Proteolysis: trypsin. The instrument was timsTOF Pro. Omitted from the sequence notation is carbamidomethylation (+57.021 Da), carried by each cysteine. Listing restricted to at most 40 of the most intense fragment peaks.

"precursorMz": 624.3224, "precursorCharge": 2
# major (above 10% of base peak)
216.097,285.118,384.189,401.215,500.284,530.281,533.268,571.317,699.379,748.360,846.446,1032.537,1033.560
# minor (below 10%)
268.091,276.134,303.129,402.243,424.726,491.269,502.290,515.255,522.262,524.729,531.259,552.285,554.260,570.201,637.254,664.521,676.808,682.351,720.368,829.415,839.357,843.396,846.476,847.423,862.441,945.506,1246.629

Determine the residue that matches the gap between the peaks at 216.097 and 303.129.
With a residue mass of 87.032, serine (S) matches the gap of 87.032.

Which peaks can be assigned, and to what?
401.215 = y3, 500.284 = y4, 571.317 = y5, 699.379 = y6, 846.446 = y7, 945.506 = y8, 1032.537 = y9, 216.097 = b2, 303.129 = b3, 748.360 = b7, 847.423 = b8, 682.351 = y6-NH3, 285.118 = b3-H2O, 384.189 = b4-H2O, 531.259 = b5-H2O, 829.415 = b8-H2O, 720.368 = a7, 276.134 = FQ internal

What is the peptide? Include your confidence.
{"SQSVFQAVPER": 0.99}

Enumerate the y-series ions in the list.
y3, y4, y5, y6, y7, y8 and y9.

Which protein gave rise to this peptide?
Hypothetical lipoprotein (Fjoh_1435, A5FK08), residues 94 to 104.